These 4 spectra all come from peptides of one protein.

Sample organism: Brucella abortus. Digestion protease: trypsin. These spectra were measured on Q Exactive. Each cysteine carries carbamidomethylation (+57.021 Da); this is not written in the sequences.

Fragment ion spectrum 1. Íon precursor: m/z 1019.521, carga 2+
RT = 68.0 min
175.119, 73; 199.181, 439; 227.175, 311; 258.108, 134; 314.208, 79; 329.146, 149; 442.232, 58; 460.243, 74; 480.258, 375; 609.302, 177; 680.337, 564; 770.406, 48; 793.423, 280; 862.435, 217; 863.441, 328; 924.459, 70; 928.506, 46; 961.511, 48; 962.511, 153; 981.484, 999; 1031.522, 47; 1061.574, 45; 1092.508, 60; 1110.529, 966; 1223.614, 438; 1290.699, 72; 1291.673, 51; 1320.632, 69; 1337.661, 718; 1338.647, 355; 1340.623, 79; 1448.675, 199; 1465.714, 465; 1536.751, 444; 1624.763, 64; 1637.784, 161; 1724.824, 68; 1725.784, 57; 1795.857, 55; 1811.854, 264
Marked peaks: 175.119 [y_1 +R], 480.258 [y_4 +GTF], 609.302 [y_5 +E], 680.337 [y_6 +A], 793.423 [y_7 +I], 924.459 [y_8 +M], 981.484 [y_9 +G], 1110.529 [y_10 +E], 1223.614 [y_11 +L], 1337.661 [y_12 +N], 1465.714 [y_13 +Q], 1536.751 [y_14 +A], 1637.784 [y_15 +T], 1724.824 [y_16 +S], 1811.854 [y_17 +S], 227.175 [b_2 +II], 314.208 [b_3 +S], 928.506 [b_9], 1092.508 [y_10-H2O], 1320.632 [y_12-NH3], 1448.675 [y_13-NH3], 199.181 [a_2], 258.108 [int AEG]
What it could be:
#1 IISSTAQNLEGMIAEGTFR 0.99

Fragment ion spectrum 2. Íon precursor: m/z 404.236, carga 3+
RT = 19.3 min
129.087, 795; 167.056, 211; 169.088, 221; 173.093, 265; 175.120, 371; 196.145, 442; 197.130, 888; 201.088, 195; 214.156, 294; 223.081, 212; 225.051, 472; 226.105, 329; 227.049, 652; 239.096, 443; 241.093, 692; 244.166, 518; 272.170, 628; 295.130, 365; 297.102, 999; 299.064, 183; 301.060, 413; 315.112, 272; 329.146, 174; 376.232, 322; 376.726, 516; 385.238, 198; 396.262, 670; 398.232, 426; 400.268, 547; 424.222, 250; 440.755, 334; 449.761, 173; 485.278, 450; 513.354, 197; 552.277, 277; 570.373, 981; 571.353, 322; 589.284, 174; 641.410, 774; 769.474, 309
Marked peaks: 175.120 [y_1 +R], 272.170 [y_2 +P], 400.268 [y_3 +K], 513.354 [y_4 +I], 570.373 [y_5 +G], 641.410 [y_6 +A], 769.474 [y_7 +Q], 385.238 [y_7(2+)], 449.761 [y_8(2+) +E], 485.278 [y_9(2+) +A], 376.726 [y_7-NH3(2+)], 440.755 [y_8-H2O(2+)], 424.222 [b_4-H2O], 552.277 [b_5-H2O], 214.156 [a_2], 398.232 [parent-H2O(3+)], 329.146 [int AEQ], 396.262 [int GIKP]
What it could be:
#1 QIAEQAGIKPR 0.99

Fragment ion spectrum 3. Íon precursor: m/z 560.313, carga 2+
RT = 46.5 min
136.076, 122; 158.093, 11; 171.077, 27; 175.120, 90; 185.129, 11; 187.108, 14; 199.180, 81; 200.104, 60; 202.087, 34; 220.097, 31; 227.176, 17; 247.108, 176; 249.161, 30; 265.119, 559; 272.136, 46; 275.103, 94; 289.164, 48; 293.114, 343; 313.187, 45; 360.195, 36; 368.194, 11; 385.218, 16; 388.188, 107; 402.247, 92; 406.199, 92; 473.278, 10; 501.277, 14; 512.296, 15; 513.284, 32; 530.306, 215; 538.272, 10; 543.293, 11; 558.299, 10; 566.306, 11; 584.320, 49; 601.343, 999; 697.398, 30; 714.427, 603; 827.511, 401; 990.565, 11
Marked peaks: 175.120 [y_1 +R], 289.164 [y_2 +N], 402.247 [y_3 +I], 530.306 [y_4 +Q], 601.343 [y_5 +A], 714.427 [y_6 +I], 827.511 [y_7 +L], 293.114 [b_2 +EY], 406.199 [b_3 +L], 158.093 [y_1-NH3], 272.136 [y_2-NH3], 385.218 [y_3-NH3], 512.296 [y_4-H2O], 513.284 [y_4-NH3], 584.320 [y_5-NH3], 697.398 [y_6-NH3], 275.103 [b_2-H2O], 388.188 [b_3-H2O], 501.277 [b_4-H2O], 265.119 [a_2], 185.129 [int IA], 199.180 [int LI-CO], 200.104 [int AQ], 227.176 [int LI], 313.187 [int IAQ], 136.076 [imm. Y]
What it could be:
#1 EYLIAQINR 0.99

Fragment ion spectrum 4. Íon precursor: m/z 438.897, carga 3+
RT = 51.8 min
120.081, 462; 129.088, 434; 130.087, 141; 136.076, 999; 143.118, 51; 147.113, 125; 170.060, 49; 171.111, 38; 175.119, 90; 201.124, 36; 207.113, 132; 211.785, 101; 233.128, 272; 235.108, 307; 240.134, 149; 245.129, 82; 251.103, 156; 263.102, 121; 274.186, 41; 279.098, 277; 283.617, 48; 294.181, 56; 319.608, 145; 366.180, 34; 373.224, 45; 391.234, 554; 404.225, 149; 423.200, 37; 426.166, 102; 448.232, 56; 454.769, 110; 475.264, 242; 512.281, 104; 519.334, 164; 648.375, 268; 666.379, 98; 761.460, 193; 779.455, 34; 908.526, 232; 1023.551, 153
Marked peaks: 147.113 [y_1 +K], 294.181 [y_2 +F], 391.234 [y_3 +P], 519.334 [y_4 +K], 648.375 [y_5 +E], 761.460 [y_6 +I], 908.526 [y_7 +F], 454.769 [y_7(2+)], 1023.551 [y_8 +D], 512.281 [y_8(2+)], 130.087 [y_1-NH3], 373.224 [y_3-H2O], 207.113 [int AY-CO], 235.108 [int AY], 245.129 [int PF], 251.103 [int YD-CO], 263.102 [int DF], 279.098 [int YD], 426.166 [int YDF], 120.081 [imm. F], 136.076 [imm. Y]
What it could be:
#1 GAYDFIEKPFK 0.99

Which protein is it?
NtrX, nitrogen regulation protein NtrX (ntrX, Q57D23).

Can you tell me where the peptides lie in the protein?
GAYDFIEKPFK (98-108), IISSTAQNLEGMIAEGTFR (274-292), QIAEQAGIKPR (326-336), EYLIAQINR (417-425).

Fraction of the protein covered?
Residue count: 50 covered of 453 total (11%).